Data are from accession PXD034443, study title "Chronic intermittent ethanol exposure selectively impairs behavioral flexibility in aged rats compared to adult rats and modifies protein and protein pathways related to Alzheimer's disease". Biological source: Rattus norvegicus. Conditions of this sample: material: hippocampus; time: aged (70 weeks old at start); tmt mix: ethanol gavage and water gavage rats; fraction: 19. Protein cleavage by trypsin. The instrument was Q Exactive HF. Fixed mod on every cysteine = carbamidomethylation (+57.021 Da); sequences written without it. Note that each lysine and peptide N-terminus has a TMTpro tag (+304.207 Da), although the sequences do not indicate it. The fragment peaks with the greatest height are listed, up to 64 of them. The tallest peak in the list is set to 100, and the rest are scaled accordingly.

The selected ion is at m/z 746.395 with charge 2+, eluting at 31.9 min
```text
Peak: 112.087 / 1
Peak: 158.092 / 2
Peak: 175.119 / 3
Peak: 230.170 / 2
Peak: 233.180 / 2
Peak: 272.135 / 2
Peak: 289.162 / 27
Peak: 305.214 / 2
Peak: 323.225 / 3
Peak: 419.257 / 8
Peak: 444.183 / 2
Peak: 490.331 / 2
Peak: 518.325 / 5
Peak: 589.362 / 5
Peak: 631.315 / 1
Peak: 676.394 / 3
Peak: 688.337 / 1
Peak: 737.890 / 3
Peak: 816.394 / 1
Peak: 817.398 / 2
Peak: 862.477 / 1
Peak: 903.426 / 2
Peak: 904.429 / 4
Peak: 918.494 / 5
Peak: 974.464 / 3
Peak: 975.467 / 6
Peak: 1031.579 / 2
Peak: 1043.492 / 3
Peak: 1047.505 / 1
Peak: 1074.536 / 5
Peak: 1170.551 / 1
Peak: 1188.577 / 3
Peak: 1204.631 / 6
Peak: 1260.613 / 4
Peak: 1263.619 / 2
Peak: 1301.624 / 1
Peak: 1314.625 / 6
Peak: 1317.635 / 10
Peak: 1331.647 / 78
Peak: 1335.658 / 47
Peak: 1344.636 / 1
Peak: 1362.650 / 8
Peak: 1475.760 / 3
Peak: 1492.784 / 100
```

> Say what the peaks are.
112.087 [imm R-NH3], 158.092 [y1-NH3], 175.119 [y1], 272.135 [y3-NH3], 289.162 [y3], 305.214 [tag ion], 419.257 [b1], 444.183 [y5-NH3], 490.331 [a2], 518.325 [b2], 589.362 [b3], 631.315 [y7], 676.394 [b4], 688.337 [y8], 816.394 [y10], 903.426 [y11], 918.494 [b8], 974.464 [y12], 1031.579 [b9]

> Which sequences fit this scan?
NVASAGGGIGDGGR - 99%

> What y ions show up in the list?
y1, y3, y7, y8, y10, y11 and y12.

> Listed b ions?
b1, b2, b3, b4, b8 and b9.

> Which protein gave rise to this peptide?
Dynamin-1-like protein (Dnm1l, O35303), residues 582 to 595.